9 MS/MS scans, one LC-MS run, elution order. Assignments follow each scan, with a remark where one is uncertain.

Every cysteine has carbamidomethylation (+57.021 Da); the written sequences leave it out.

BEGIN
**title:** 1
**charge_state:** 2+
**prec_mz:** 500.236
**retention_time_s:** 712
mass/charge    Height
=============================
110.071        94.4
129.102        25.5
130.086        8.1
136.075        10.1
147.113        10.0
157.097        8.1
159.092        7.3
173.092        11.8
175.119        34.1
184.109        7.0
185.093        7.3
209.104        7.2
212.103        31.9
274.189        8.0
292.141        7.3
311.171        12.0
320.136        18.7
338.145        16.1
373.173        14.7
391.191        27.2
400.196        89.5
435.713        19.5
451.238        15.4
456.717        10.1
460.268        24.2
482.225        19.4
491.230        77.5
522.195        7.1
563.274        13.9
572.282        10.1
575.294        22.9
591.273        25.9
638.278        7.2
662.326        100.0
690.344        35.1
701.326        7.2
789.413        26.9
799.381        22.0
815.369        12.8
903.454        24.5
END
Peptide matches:
1. EAHSDWVR, 99%
Modifications: none
Formula: C43H62N14O14
Intensity explained: 63%
Peak identities:
m/z 175.119: y1+
m/z 274.189: y2+
m/z 460.268: y3+
m/z 575.294: y4+
m/z 662.326: y5+
m/z 799.381: y6+
m/z 400.196: y6++
m/z 435.713: y7++
m/z 338.145: b3+
m/z 391.191: y6-H2O++
m/z 320.136: b3-H2O+
m/z 522.195: b5-H2O+
m/z 173.092: a2+
m/z 491.230: precursor-H2O++
m/z 209.104: internal AH
m/z 110.071: imm. H
m/z 159.092: imm. W

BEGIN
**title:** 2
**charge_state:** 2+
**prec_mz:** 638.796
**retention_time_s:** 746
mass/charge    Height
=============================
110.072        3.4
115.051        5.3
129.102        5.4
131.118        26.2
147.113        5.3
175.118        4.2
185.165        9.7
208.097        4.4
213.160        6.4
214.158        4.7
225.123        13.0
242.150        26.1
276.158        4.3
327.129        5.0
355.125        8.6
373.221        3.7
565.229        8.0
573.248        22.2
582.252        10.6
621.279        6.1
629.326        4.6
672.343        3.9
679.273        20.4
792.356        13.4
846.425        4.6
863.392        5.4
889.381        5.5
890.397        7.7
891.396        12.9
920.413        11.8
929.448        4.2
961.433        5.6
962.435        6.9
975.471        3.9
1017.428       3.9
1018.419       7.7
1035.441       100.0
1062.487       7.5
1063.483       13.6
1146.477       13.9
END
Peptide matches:
1. IQN(+0.98)GALNCEEK, 99%
Modifications: deamidation on N3
Formula: C51H85N15O21S
Intensity explained: 63%
Peak identities:
m/z 147.113: y1+
m/z 276.158: y2+
m/z 565.229: y4+
m/z 679.273: y5+
m/z 792.356: y6+
m/z 863.392: y7+
m/z 920.413: y8+
m/z 1035.441: y9+
m/z 582.252: y10++
m/z 242.150: b2+
m/z 129.102: y1-H2O+
m/z 1017.428: y9-H2O+
m/z 1018.419: y9-NH3+
m/z 1146.477: y10-NH3+
m/z 573.248: y10-H2O++
m/z 225.123: b2-NH3+
m/z 214.158: a2+

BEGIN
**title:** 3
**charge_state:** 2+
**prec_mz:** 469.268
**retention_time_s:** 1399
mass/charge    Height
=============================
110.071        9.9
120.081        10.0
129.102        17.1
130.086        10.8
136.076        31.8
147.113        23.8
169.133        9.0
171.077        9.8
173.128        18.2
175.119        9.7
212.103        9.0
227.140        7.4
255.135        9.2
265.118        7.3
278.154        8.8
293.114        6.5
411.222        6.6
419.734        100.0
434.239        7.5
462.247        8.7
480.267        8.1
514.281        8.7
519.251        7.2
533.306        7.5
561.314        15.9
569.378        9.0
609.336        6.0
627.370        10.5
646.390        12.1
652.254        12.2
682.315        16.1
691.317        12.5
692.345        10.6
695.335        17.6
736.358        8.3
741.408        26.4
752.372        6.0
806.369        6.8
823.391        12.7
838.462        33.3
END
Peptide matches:
1. VPNLHVMK, 99%
Modifications: none
Formula: C42H72N12O10S
Intensity explained: 52%
Peak identities:
m/z 147.113: y1+
m/z 278.154: y2+
m/z 514.281: y4+
m/z 627.370: y5+
m/z 741.408: y6+
m/z 838.462: y7+
m/z 419.734: y7++
m/z 561.314: b5+
m/z 129.102: y1-H2O+
m/z 130.086: y1-NH3+
m/z 411.222: y7-NH3++
m/z 169.133: a2+
m/z 212.103: internal PN
m/z 462.247: internal PNLH
m/z 110.071: imm. H

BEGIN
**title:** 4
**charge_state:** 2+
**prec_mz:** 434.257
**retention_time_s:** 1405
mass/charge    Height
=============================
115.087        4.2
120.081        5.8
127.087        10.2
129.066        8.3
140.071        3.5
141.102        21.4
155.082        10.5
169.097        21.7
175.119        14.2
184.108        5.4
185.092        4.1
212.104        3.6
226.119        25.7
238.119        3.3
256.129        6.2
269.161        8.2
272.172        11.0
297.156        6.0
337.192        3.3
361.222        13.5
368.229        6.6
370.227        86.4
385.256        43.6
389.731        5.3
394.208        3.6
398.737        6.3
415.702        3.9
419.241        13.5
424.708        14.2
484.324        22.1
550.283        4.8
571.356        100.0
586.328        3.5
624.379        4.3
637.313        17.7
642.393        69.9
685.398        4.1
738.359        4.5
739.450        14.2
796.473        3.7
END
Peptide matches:
1. AGPASVPLR, 99%
Modifications: none
Formula: C38H66N12O11
Intensity explained: 82%
Peak identities:
m/z 175.119: y1+
m/z 385.256: y3+
m/z 484.324: y4+
m/z 571.356: y5+
m/z 642.393: y6+
m/z 739.450: y7+
m/z 370.227: y7++
m/z 796.473: y8+
m/z 398.737: y8++
m/z 129.066: b2+
m/z 226.119: b3+
m/z 297.156: b4+
m/z 368.229: y3-NH3+
m/z 624.379: y6-H2O+
m/z 361.222: y7-H2O++
m/z 389.731: y8-H2O++
m/z 269.161: a4+
m/z 127.087: internal GP-CO
m/z 141.102: internal PA-CO
m/z 155.082: internal GP
m/z 169.097: internal PA
m/z 238.119: internal PAS-H2O
m/z 256.129: internal PAS

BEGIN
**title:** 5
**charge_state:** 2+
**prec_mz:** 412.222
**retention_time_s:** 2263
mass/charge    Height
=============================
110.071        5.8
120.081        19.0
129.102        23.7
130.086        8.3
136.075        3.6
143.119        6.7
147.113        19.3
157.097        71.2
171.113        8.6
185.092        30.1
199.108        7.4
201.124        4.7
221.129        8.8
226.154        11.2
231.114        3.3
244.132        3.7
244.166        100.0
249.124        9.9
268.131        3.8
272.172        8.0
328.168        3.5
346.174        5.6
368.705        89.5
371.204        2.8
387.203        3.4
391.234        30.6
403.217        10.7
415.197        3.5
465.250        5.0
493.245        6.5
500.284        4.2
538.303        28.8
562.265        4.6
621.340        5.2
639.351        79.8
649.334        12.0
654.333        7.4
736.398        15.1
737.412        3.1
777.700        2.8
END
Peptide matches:
1. SPTFFPK, 99%
Modifications: none
Formula: C41H58N8O10
Intensity explained: 89%
Peak identities:
m/z 147.113: y1+
m/z 244.166: y2+
m/z 391.234: y3+
m/z 538.303: y4+
m/z 639.351: y5+
m/z 736.398: y6+
m/z 368.705: y6++
m/z 185.092: b2+
m/z 129.102: y1-H2O+
m/z 130.086: y1-NH3+
m/z 226.154: y2-H2O+
m/z 621.340: y5-H2O+
m/z 268.131: b3-H2O+
m/z 415.197: b4-H2O+
m/z 562.265: b5-H2O+
m/z 157.097: a2+
m/z 403.217: precursor-H2O++
m/z 171.113: internal PT-CO
m/z 199.108: internal PT
m/z 221.129: internal TF-CO
m/z 231.114: internal TF-H2O
m/z 249.124: internal TF
m/z 328.168: internal PTF-H2O
m/z 346.174: internal PTF
m/z 493.245: internal PTFF
m/z 120.081: imm. F

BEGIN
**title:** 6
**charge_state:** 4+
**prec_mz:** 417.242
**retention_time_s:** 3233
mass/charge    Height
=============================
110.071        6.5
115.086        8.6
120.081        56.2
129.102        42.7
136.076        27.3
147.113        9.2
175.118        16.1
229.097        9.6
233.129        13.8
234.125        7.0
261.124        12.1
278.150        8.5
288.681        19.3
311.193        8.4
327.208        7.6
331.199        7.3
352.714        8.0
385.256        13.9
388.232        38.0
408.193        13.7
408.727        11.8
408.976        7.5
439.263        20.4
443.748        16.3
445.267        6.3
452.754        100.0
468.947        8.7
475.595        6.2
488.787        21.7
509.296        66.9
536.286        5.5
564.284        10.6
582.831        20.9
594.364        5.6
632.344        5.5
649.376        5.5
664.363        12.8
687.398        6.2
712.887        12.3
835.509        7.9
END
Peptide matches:
1. LKPYFLEAYRPIR, 99%
Modifications: none
Formula: C81H124N20O18
Intensity explained: 66%
Peak identities:
m/z 175.118: y1+
m/z 385.256: y3+
m/z 352.714: y5++
m/z 388.232: y6++
m/z 452.754: y7++
m/z 509.296: y8++
m/z 582.831: y9++
m/z 664.363: y10++
m/z 712.887: y11++
m/z 475.595: y11+++
m/z 649.376: b5+
m/z 687.398: y5-NH3+
m/z 443.748: y7-H2O++
m/z 632.344: b5-NH3+
m/z 233.129: internal PY-CO
m/z 261.124: internal PY
m/z 408.193: internal PYF
m/z 536.286: internal KPYF
m/z 120.081: imm. F
m/z 136.076: imm. Y

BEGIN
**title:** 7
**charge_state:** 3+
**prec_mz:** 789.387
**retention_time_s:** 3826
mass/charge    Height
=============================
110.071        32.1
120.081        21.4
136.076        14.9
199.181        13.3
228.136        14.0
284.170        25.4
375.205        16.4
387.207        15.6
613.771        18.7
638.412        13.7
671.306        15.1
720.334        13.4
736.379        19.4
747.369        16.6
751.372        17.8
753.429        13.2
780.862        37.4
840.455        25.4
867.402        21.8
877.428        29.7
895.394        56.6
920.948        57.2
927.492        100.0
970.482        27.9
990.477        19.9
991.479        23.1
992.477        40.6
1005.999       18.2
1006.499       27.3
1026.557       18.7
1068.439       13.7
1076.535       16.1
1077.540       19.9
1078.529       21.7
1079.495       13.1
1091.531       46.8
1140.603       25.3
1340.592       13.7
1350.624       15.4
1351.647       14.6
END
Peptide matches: not identified

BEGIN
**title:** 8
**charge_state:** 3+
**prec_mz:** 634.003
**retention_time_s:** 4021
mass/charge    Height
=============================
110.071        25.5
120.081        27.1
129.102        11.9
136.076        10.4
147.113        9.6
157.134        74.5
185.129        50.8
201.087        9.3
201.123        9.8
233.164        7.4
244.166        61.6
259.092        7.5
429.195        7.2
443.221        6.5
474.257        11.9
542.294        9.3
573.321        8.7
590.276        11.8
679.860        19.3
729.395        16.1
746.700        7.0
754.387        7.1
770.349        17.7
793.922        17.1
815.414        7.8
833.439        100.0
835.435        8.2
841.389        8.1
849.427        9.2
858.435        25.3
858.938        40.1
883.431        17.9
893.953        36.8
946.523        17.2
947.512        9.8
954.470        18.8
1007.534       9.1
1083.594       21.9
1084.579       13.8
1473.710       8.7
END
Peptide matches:
1. LAEEVFQHIPYVTEPK, 99%
Modifications: none
Formula: C89H134N20O26
Intensity explained: 82%
Peak identities:
m/z 147.113: y1+
m/z 244.166: y2+
m/z 474.257: y4+
m/z 573.321: y5+
m/z 833.439: y7+
m/z 946.523: y8+
m/z 1083.594: y9+
m/z 542.294: y9++
m/z 679.860: y11++
m/z 729.395: y12++
m/z 793.922: y13++
m/z 858.435: y14++
m/z 893.953: y15++
m/z 185.129: b2+
m/z 954.470: b8+
m/z 129.102: y1-H2O+
m/z 849.427: y14-H2O++
m/z 157.134: a2+
m/z 201.087: internal AE
m/z 201.123: internal VT
m/z 259.092: internal EE
m/z 429.195: internal AEEV
m/z 110.071: imm. H
m/z 120.081: imm. F
m/z 136.076: imm. Y
m/z 858.938: y14++ isotope

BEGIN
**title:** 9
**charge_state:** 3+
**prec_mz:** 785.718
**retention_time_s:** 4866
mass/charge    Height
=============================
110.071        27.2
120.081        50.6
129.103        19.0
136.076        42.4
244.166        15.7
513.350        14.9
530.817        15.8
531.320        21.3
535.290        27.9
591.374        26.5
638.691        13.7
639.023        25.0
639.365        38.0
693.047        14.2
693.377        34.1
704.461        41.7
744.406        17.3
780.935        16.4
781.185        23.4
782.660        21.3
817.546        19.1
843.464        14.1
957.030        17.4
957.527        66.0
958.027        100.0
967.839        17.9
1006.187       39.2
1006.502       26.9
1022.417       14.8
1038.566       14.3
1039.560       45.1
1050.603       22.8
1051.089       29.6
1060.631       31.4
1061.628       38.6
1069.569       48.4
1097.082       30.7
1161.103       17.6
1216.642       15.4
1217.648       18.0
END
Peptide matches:
1. YMSDVSAGGATVFPEVGASVWPK, 60%
2. another sequence or form, 40%
Peak identities:
m/z 244.166: y2+
m/z 744.406: y7+
m/z 843.464: y8+
m/z 1069.569: y10+
m/z 535.290: y10++
m/z 1216.642: y11+
m/z 129.103: y1-H2O+
m/z 1022.417: b11-H2O+
m/z 120.081: imm. F
m/z 136.076: imm. Y
m/z 1217.648: y11+ isotope

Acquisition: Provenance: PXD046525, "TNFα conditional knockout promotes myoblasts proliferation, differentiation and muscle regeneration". The sample was prepared from Mus musculus. Nuclear/cytoplasmic protein kit extraction, sonication, acetone precipitation, trypsin digestion, DTT/IAA; nanoLC (EASY-nLC 1200, 25 cm C18, 90 min gradient) on Orbitrap Exploris 480 with FAIMS (-45/-65 V), DDA top-25 HCD. The proteins underwent trypsin digestion. MS2 spectra: HCD, acquired on Orbitrap Exploris 480.